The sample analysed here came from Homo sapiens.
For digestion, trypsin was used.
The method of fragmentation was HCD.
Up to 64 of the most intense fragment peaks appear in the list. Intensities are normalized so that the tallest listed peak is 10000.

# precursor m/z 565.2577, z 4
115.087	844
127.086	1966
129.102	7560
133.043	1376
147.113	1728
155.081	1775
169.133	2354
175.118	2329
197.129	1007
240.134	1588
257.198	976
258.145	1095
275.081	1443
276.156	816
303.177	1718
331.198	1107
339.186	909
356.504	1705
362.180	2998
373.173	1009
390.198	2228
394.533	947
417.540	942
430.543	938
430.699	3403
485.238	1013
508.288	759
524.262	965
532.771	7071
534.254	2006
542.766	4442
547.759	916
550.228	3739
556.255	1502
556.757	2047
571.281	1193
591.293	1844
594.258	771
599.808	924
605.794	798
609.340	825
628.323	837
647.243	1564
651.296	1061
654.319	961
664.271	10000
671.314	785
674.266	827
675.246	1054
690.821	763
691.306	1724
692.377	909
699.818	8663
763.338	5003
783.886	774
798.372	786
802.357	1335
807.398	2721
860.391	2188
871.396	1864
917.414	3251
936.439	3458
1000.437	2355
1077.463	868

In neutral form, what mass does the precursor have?
2257.002 Da, which is the difference m/z − 1.00728 multiplied by 4.

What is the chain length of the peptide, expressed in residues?
Peptide length = 20 residues.

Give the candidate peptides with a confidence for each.
KKGEDEDKGPPC(+57.02)GPVNC(+57.02)NEK
Certainty: confident, 99%
Close rivals: none found

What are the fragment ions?
m/z 664.271: y5
m/z 699.818: b13^2
m/z 129.102: b2^2
m/z 763.338: y6
m/z 542.766: b10^2
m/z 550.228: y4
m/z 430.699: y7^2
m/z 917.414: y8
m/z 362.180: b10^3
m/z 169.133: internal-PV-28
m/z 390.198: y3
m/z 860.391: y7
m/z 534.254: b10-17^2
m/z 127.086: internal-GP-28
m/z 591.293: b11^2
m/z 155.081: internal-GP
m/z 147.113: y1
m/z 691.306: b13-17^2
m/z 647.243: y5-17
m/z 275.081: internal-NC(+57.02)
m/z 133.043: imm(C(cam))
m/z 802.357: b7
m/z 258.145: y2-18
m/z 485.238: b9-18^2
m/z 373.173: y3-17
m/z 197.129: internal-PV
m/z 257.198: b2
m/z 394.533: b11^3
m/z 276.156: y2
m/z 671.314: b12^2